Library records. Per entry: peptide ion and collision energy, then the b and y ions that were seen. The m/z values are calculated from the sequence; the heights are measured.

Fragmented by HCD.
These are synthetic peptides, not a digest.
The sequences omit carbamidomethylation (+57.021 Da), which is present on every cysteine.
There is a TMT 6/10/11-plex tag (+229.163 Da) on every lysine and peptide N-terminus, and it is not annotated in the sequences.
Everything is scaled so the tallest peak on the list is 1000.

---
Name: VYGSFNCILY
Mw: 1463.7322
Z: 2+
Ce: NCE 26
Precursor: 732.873
m_z: [182.081, 295.165, 329.239, 492.302, 549.323, 636.355, 783.424, 897.467, 1057.497, 1170.582, 1283.666]
ab: [80, 390, 60, 40, 20, 160, 270, 340, 1000, 900, 50]
label: ["y1", "y2", "b1", "b2", "b3", "b4", "b5", "b6", "b7", "b8", "b9"]

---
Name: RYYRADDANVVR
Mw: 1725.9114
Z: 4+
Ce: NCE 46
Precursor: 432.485
m_z: [175.119, 193.639, 274.187, 290.171, 352.193, 356.703, 373.256, 390.535, 434.753, 470.272, 487.299, 527.785, 558.336, 585.299, 673.363, 677.839, 712.398]
ab: [1000, 100, 290, 120, 240, 40, 110, 210, 40, 110, 110, 80, 130, 180, 40, 40, 40]
label: ["y1", "b1^2", "y2", "b4^3", "b6^3", "b3^2", "y3", "b7^3", "b4^2", "b5^2", "y4", "b6^2", "y5", "b7^2", "y6", "b9^2", "b3"]

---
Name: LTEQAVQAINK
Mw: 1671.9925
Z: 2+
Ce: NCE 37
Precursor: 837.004
m_z: [343.254, 376.276, 444.302, 490.319, 573.345, 603.403, 674.440, 701.403, 772.440, 802.498, 871.509, 901.567, 972.604, 999.567, 1070.604, 1100.662, 1183.688, 1229.705, 1297.731, 1330.753]
ab: [610, 500, 350, 760, 600, 340, 490, 850, 1000, 430, 610, 290, 220, 540, 430, 130, 190, 100, 80, 170]
label: ["b1", "y1", "b2", "y2", "b3", "y3", "y4", "b4", "b5", "y5", "b6", "y6", "y7", "b7", "b8", "y8", "b9", "y9", "b10", "y10"]

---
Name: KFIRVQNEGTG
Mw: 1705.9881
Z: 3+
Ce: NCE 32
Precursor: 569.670
m_z: [177.087, 234.108, 294.218, 363.151, 367.752, 424.294, 502.344, 551.879, 587.428, 615.908, 672.929, 737.451, 765.961, 860.422, 973.506, 1120.575]
ab: [1000, 118, 306, 35, 176, 141, 176, 176, 47, 200, 271, 470, 729, 35, 35, 71]
label: ["y2", "y3", "b1^2", "y4", "b2^2", "b3^2", "b4^2", "b5^2", "b1", "b6^2", "b7^2", "b8^2", "b9^2", "y8", "y9", "y10"]

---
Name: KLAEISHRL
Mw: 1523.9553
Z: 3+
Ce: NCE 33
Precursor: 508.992
m_z: [288.203, 294.218, 350.760, 386.278, 425.262, 450.800, 507.342, 512.294, 550.858, 587.428, 619.387, 625.378, 754.421, 825.458, 938.542]
ab: [71, 571, 443, 571, 114, 1000, 400, 314, 800, 43, 371, 357, 271, 243, 157]
label: ["y2", "b1^2", "b2^2", "b3^2", "y3", "b4^2", "b5^2", "y4", "b6^2", "b1", "b7^2", "y5", "y6", "y7", "y8"]

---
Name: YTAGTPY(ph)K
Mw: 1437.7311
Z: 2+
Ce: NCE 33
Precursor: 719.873
m_z: [376.276, 393.234, 494.281, 565.318, 619.305, 622.340, 716.358, 723.387, 817.406, 874.427, 945.464, 1046.512, 1063.470]
ab: [430, 650, 350, 330, 40, 250, 1000, 660, 140, 210, 180, 220, 40]
label: ["y1", "b1", "b2", "b3", "y2", "b4", "y3", "b5", "y4", "y5", "y6", "y7", "b7"]

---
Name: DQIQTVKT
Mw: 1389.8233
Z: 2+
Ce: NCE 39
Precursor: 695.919
m_z: [120.066, 345.197, 473.256, 477.323, 576.392, 586.340, 636.390, 677.440, 714.398, 805.498, 815.446, 914.514, 918.582, 1046.641]
ab: [40, 1000, 820, 400, 170, 390, 200, 200, 430, 190, 300, 170, 90, 60]
label: ["y1", "b1", "b2", "y2", "y3", "b3", "b7^2", "y4", "b4", "y5", "b5", "b6", "y6", "y7"]

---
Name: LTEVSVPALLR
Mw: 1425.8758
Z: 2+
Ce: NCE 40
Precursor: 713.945
m_z: [175.119, 343.254, 444.302, 569.377, 573.345, 672.413, 755.477, 759.445, 854.546, 858.513, 983.588, 1026.603, 1084.636]
ab: [900, 1000, 190, 200, 460, 390, 230, 690, 300, 520, 180, 220, 550]
label: ["y1", "b1", "b2", "y5", "b3", "b4", "y7", "b5", "y8", "b6", "y9", "b8", "y10"]

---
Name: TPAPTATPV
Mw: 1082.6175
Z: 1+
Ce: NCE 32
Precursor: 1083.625
m_z: [215.139, 316.187, 331.218, 428.271, 499.308, 585.324, 596.361, 656.361, 697.408, 753.414, 768.445, 869.493]
ab: [180, 80, 1000, 30, 950, 240, 20, 20, 210, 200, 460, 600]
label: ["y2", "y3", "b1", "b2", "b3", "y6", "b4", "y7", "b5", "y8", "b6", "b7"]